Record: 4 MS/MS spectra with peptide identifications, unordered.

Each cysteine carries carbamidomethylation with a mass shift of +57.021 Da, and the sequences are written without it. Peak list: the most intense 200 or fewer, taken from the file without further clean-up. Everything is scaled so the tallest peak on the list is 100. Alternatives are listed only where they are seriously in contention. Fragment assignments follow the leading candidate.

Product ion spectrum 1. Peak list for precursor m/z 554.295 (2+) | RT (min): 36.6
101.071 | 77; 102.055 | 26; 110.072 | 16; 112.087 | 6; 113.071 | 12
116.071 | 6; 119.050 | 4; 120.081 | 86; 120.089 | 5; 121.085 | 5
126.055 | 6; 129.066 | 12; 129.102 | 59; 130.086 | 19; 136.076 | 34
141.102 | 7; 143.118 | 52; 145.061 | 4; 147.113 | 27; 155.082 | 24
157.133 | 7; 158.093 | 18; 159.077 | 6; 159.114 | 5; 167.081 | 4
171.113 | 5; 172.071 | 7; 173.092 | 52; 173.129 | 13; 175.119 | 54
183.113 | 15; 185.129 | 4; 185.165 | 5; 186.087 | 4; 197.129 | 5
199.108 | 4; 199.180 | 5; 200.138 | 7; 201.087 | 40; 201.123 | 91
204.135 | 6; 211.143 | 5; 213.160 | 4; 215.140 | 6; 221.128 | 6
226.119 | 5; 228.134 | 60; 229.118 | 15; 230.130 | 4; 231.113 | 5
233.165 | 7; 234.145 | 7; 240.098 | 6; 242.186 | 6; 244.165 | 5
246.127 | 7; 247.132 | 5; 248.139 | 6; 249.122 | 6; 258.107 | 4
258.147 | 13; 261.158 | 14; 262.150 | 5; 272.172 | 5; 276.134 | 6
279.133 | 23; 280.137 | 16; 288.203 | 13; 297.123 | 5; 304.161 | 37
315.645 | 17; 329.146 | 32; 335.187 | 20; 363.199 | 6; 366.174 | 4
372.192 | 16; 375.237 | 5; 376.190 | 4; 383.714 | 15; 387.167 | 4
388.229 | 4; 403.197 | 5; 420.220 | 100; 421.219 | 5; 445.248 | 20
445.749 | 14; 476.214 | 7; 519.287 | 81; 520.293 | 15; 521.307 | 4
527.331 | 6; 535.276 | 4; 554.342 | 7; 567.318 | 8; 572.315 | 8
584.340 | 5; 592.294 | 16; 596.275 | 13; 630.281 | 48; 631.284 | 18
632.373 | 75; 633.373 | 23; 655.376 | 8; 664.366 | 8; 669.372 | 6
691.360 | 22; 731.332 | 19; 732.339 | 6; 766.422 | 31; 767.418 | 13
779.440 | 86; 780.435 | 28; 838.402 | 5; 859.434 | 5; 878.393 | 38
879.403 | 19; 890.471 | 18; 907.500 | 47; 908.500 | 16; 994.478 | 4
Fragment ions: 101.07 (imm. Q); 102.06 (imm. E); 112.09 (imm. R-NH3); 120.08 (imm. F); 121.09 (imm. F iso1); 158.09 (y1-NH3); 173.09 (a2); 175.12 (y1); 201.09 (b2); 258.15 (int(VGT)); 262.15 (y2); 329.15 (b3); 363.20 (y3); 403.20 (y4-NH3); 420.22 (y4); 445.25 (y8-H2O(2+)); 445.75 (y8-H2O(2+) iso1); 476.21 (b4); 519.29 (y5); 520.29 (y5 iso1); 632.37 (y6); 633.37 (y6 iso1); 779.44 (y7); 890.47 (y8-NH3); 907.50 (y8); 908.50 (y8 iso1)
Rank 1: AEQFLVGTSR (99%)
Share of listed intensity explained: 43%
Protein's organism: Mus musculus
Observed mass: 1106.575 Da

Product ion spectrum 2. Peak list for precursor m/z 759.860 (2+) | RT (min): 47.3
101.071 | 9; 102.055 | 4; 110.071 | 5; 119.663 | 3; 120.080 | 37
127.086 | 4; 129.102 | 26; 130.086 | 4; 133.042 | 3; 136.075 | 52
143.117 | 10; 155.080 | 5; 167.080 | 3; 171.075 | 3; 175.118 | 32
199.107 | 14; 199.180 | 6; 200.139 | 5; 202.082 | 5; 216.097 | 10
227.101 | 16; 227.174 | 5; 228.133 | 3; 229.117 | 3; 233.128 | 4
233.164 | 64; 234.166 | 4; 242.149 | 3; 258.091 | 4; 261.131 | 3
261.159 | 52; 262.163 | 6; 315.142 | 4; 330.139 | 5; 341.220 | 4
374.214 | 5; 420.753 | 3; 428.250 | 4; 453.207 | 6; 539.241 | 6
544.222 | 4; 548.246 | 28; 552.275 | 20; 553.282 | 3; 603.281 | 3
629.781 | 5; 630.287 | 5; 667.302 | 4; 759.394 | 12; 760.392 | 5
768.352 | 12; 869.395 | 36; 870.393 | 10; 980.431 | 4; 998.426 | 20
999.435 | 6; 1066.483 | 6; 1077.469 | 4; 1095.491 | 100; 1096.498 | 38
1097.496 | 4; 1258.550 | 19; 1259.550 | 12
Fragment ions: 102.06 (imm. E); 120.08 (imm. F); 136.08 (imm. Y); 175.12 (y1); 199.11 (int(PE-CO)); 227.10 (int(PE)); 233.16 (a2); 234.17 (a2 iso1); 261.16 (b2); 262.16 (b2 iso1); 453.21 (y3); 539.24 (y9-H2O(2+)); 544.22 (int(PETTD)); 548.25 (y9(2+)); 552.28 (y4); 553.28 (y4 iso1); 629.78 (y10(2+)); 630.29 (y10(2+) iso1); 667.30 (y5); 768.35 (y6); 869.40 (y7); 870.39 (y7 iso1); 980.43 (y8-H2O); 1095.49 (y9); 1096.50 (y9 iso1); 1097.50 (y9 iso2); 1258.55 (y10); 1259.55 (y10 iso1)
Rank 1: IFYPETTDVYDR (99%)
Share of listed intensity explained: 74%
Protein's organism: Mus musculus
Observed mass: 1517.705 Da

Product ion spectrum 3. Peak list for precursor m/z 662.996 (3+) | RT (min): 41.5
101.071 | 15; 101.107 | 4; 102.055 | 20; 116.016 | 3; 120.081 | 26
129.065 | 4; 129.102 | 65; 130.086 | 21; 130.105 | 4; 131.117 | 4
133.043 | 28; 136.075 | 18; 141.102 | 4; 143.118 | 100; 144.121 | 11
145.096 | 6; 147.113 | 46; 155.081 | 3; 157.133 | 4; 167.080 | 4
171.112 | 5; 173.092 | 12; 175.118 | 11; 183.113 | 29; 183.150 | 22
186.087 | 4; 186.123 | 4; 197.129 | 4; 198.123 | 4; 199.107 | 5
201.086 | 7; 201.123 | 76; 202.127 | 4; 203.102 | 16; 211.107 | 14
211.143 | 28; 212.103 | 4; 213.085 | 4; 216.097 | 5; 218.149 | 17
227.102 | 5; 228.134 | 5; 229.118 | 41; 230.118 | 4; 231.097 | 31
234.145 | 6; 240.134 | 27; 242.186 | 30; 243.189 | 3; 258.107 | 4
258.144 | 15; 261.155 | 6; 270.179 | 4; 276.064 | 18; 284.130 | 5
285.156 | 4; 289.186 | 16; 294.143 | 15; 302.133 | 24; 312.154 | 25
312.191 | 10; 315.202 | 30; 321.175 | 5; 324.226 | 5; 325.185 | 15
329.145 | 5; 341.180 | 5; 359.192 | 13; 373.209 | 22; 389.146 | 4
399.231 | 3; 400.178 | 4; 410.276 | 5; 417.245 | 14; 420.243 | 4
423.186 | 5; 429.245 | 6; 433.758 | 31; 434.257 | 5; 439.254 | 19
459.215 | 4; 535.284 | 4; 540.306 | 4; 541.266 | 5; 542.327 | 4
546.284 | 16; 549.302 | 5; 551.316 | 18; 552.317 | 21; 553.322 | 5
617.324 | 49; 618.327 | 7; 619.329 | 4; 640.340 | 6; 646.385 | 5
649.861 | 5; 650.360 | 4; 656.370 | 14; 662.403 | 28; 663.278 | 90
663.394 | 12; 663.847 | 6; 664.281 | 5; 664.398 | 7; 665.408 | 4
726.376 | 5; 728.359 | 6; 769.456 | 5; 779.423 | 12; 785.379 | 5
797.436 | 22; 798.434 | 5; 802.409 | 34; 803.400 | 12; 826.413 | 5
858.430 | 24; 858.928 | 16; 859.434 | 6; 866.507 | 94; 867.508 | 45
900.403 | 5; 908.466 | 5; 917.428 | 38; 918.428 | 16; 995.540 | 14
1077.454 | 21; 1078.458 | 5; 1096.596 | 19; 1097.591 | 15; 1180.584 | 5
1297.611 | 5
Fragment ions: 101.07 (imm. Q); 101.11 (imm. K); 102.06 (a1); 129.10 (y1-H2O); 130.09 (y1-NH3); 130.11 (y1-H2O iso1); 133.04 (imm. C(cam)); 145.10 (y3(2+)); 147.11 (y1); 201.12 (y2-NH3); 202.13 (y2-NH3 iso1); 218.15 (y2); 240.13 (b2-H2O); 258.14 (b2); 289.19 (y3); 312.19 (int(TPL)); 324.23 (int(PLI)); 329.15 (int(QAE)); 341.18 (b3-H2O); 359.19 (b3); 389.15 (int(DLC)); 399.23 (y4-H2O); 417.25 (y4); 439.25 (int(PLID)); 459.22 (y9(2+)); 546.28 (y5); 551.32 (b5-H2O); 617.32 (y6); 618.33 (y6 iso1); 619.33 (y6 iso2); 728.36 (y7-NH3); 779.42 (b7-H2O); 785.38 (y8-NH3); 797.44 (b7); 798.43 (b7 iso1); 802.41 (y8); 900.40 (y9-NH3); 917.43 (y9); 918.43 (y9 iso1); 1077.45 (y10); 1078.46 (y10 iso1)
Rank 1: EKTPLIDLCDGQAEQAAK (99%)
Share of listed intensity explained: 37%
Protein's organism: Mus musculus
Observed mass: 1985.966 Da
Likely interfering peptide: EVTEPLNLNPAK, charge 2, m/z 662.86; its peaks: 229.12 (b2); 315.20 (y3); 429.25 (y4); 542.33 (y5); 656.37 (y6); 769.46 (y7); 866.51 (y8); 1096.60 (y10)

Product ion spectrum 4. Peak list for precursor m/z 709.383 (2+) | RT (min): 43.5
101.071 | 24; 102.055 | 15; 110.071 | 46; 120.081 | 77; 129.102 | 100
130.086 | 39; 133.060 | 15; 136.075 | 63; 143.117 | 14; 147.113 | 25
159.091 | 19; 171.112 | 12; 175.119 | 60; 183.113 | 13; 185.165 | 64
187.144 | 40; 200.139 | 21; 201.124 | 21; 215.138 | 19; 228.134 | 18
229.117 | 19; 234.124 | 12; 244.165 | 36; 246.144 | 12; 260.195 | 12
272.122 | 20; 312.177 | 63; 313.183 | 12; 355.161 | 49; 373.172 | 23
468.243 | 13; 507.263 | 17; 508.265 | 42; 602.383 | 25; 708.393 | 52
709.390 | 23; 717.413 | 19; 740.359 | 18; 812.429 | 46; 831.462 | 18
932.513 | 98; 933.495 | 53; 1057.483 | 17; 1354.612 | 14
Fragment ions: 129.10 (y1-H2O); 130.09 (y1-NH3); 147.11 (y1); 260.20 (y2); 272.12 (b3); 355.16 (b4-H2O); 373.17 (b4); 468.24 (b5-H2O); 602.38 (y6); 717.41 (y7); 831.46 (y8); 932.51 (y9)
Rank 1: GDVTITNDGATILK (98%)
Share of listed intensity explained: 31%
Observed mass: 1416.751 Da

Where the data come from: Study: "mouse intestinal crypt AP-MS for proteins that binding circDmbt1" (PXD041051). The sample derives from Mus musculus. Digestion of the proteins employed trypsin. For these measurements the instrument was Q Exactive and fragmentation was done by HCD.